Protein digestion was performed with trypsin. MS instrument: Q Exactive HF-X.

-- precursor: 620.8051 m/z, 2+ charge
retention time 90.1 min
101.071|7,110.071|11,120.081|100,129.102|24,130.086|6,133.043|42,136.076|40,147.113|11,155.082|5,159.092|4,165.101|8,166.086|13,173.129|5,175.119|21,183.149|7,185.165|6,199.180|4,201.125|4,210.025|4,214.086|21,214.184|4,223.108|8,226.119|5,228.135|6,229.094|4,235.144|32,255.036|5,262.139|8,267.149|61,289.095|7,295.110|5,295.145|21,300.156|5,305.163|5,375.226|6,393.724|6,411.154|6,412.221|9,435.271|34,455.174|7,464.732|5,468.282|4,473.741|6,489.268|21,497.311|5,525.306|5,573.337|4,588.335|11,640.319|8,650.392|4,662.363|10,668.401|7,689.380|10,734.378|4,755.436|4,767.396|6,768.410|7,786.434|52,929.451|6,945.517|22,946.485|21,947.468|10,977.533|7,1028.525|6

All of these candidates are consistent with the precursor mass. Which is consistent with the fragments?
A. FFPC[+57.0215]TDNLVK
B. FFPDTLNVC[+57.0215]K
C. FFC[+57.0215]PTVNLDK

C.

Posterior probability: 0.99
Identified fragments: F immonium (120.08) | a2 (267.15) | y7 (786.43) | C(cam) immonium (133.04) | y1-H2O (129.10) | b2 (295.15) | y4 (489.27) | y5 (588.34) | y1 (147.11) | y6 (689.38) | int(PTVN) (412.22) | y2 (262.14) | b3 (455.17) | y7-H2O (768.41) | int(NL) (228.14) | y8-NH3 (929.45) | y1-NH3 (130.09) | y3 (375.23) | y8^2+ (473.74) | y7^2+ (393.72) | int(PTVNL) (525.31) | int(TV-CO) (173.13) | y8-H2O^2+ (464.73) | int(TV) (201.13)